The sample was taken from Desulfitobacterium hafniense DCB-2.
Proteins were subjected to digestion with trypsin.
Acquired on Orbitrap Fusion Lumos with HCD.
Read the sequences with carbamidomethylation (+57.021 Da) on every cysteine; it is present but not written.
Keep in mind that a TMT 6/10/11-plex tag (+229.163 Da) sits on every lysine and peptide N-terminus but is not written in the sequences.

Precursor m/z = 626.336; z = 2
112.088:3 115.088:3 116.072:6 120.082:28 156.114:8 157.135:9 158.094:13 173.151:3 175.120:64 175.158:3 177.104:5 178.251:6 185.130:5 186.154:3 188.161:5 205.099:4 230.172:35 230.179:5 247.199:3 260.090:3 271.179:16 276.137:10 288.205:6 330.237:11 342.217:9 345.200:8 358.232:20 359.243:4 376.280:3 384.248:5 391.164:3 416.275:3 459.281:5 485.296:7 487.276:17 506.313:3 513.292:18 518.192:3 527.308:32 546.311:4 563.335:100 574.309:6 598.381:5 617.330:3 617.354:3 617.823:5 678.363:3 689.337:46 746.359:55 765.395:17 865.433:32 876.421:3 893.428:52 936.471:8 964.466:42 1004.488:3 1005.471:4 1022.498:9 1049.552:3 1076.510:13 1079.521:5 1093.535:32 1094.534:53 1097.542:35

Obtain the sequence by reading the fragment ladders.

With m/z 626.336 and charge 2+, the precursor has a neutral mass of 1250.657 Da.

y ladder, read from the C-terminal end, beginning with water plus a proton (19.018):
y1 175.120: +156.102 = R
y2 288.205: +113.085 = L/I
y3 359.243: +71.038 = A
y4 506.313: +147.070 = F
y5 563.335: +57.022 = G
y6 678.363: +115.028 = D
y7 765.395: +87.032 = S
Interval from the last y ion to the full peptide (MH+): 486.27 = a gap, perhaps A + W, or E + Q, after taking off the terminal +229.16

The b series is read from the N-terminus and starts from a proton (1.007):
b1 358.232: +357.225 = Q with the terminal +229.16
b2 487.276: +129.044 = E
b3 574.309: +87.033 = S
b4 689.337: +115.028 = D
b5 746.359: +57.022 = G
b6 893.428: +147.069 = F
b7 964.466: +71.038 = A
(MH+ - H2O) less the final b ion: 269.19 = a gap, perhaps L/I + R

Peptide: QESDGFAIR | calculated mass: 1250.646 Da. The ladders do not distinguish L from I.

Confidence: 0.99
Peak assignments: 112.088 [Imm-R-NH3], 120.082 [Imm-F], 157.135 [int AI-CO], 158.094 [y1-NH3], 175.120 [y1], 177.104 [int GF-CO], 185.130 [int AI], 205.099 [int GF], 230.172 [whole tag], 260.090 [int SDG], 271.179 [y2-NH3], 276.137 [int GFA], 288.205 [y2], 330.237 [a1], 342.217 [y3-NH3], 358.232 [b1], 359.243 [y3], 391.164 [int DGFA], 459.281 [a2], 487.276 [b2], 506.313 [y4], 546.311 [a3], 563.335 [y5], 574.309 [b3], 617.330 [parent-H2O 2+], 617.823 [parent-NH3 2+], 678.363 [y6], 689.337 [b4], 746.359 [b5], 765.395 [y7], 865.433 [a6], 876.421 [y8-H2O], 893.428 [b6], 936.471 [a7], 964.466 [b7]